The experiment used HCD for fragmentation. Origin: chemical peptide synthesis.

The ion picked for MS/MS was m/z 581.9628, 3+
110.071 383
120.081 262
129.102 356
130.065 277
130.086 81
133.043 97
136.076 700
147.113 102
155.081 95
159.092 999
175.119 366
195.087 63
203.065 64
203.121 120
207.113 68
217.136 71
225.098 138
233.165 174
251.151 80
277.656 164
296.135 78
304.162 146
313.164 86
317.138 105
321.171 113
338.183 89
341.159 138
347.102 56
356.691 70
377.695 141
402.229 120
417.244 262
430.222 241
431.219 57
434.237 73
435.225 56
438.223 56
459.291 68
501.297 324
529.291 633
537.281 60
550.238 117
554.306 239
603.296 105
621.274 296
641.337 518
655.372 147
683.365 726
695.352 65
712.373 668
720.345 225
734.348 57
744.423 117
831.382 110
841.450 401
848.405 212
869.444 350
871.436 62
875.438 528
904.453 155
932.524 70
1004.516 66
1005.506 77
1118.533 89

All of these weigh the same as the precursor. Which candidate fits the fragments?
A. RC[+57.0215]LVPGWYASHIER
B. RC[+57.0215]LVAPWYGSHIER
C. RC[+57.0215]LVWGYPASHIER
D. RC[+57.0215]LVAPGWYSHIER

Answer: A, RC[+57.0215]LVPGWYASHIER. Matching the b and y ions to the spectrum gives 18 for A, 11 for B, 12 for C and 10 for D.

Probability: 99%
Labelled peaks: 175.119 (y1) | 304.162 (y2) | 417.244 (y3) | 554.306 (y4) | 277.656 (y4(2+)) | 641.337 (y5) | 321.171 (y5(2+)) | 712.373 (y6) | 356.691 (y6(2+)) | 875.438 (y7) | 438.223 (y7(2+)) | 1118.533 (y9) | 317.138 (b2) | 430.222 (b3) | 529.291 (b4) | 683.365 (b6) | 869.444 (b7) | 435.225 (b7(2+)) | 537.281 (y4-NH3) | 695.352 (y6-NH3) | 402.229 (a3) | 501.297 (a4) | 655.372 (a6) | 841.450 (a7) | 155.081 (internal PG) | 225.098 (internal SH) | 251.151 (internal HI) | 296.135 (internal ASH) | 338.183 (internal SHI) | 341.159 (internal PGW) | 110.071 (H immonium) | 133.043 (C(cam) immonium) | 136.076 (Y immonium) | 159.092 (W immonium)